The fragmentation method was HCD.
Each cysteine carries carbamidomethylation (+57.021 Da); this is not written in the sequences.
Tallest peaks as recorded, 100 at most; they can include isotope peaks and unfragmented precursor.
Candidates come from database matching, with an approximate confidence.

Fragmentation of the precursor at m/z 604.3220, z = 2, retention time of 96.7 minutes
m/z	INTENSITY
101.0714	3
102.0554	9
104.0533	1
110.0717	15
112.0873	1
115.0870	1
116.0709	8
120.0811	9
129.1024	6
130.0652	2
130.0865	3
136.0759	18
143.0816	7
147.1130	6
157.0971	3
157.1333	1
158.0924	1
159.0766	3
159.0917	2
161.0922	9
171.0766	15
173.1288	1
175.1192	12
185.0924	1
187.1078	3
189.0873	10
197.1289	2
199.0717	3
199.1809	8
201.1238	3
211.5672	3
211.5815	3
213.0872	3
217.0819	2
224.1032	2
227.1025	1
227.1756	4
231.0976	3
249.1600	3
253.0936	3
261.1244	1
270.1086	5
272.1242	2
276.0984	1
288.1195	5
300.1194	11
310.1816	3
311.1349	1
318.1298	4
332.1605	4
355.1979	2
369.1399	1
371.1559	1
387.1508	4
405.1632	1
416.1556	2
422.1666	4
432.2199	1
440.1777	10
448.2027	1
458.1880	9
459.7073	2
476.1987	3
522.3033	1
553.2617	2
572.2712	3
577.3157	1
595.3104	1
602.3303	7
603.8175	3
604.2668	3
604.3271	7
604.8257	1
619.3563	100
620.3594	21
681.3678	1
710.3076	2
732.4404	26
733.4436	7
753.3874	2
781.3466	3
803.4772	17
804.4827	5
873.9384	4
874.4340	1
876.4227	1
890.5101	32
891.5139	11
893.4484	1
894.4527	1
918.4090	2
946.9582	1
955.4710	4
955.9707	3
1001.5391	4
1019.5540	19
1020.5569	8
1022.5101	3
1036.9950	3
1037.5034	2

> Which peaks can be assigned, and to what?
175.1192 is y1 +R, 522.3033 is y4 +YAL, 619.3563 is y5 +P, 310.1816 is y5 2+, 732.4404 is y6 +I, 803.4772 is y7 +A, 890.5101 is y8 +S, 1019.5540 is y9 +Q[+0.9840], 189.0873 is b2 +ST, 318.1298 is b3 +Q[+0.9840], 405.1632 is b4 +S, 476.1987 is b5 +A, 158.0924 is y1-NH3, 602.3303 is y5-NH3, 1001.5391 is y9-H2O, 171.0766 is b2-H2O, 300.1194 is b3-H2O, 387.1508 is b4-H2O, 458.1880 is b5-H2O, 161.0922 is a2, 448.2027 is a5, 595.3104 is parent-H2O 2+, 159.0766 is int(SA), 199.0717 is int(Q[+0.9840]S-H2O), 213.0872 is int(TQ[+0.9840]-H2O), 217.0819 is int(Q[+0.9840]S), 231.0976 is int(TQ[+0.9840]), 261.1244 is int(PY), 270.1086 is int(Q[+0.9840]SA-H2O), 288.1195 is int(Q[+0.9840]SA), 332.1605 is int(PYA), 112.0873 is imm R-NH3, 136.0759 is imm Y, 620.3594 is y5 M+1, 733.4436 is y6 M+1, 804.4827 is y7 M+1, 891.5139 is y8 M+1, 1020.5569 is y9 M+1

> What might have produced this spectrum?
STQ[+0.9840]SAIPYALR
P(correct): 99%
Alternatives: none

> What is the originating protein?
Fibrinogen gamma chain (FGG, P02679), residues 263 to 273.

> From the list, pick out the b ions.
b2, b3, b4 and b5.

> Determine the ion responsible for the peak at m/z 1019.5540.
Ion y9 is the peak at m/z 1019.5540: the last 9 residues (QSAIPYALR), charge 1+.

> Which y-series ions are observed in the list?
y1, y4, y5, y6, y7, y8 and y9.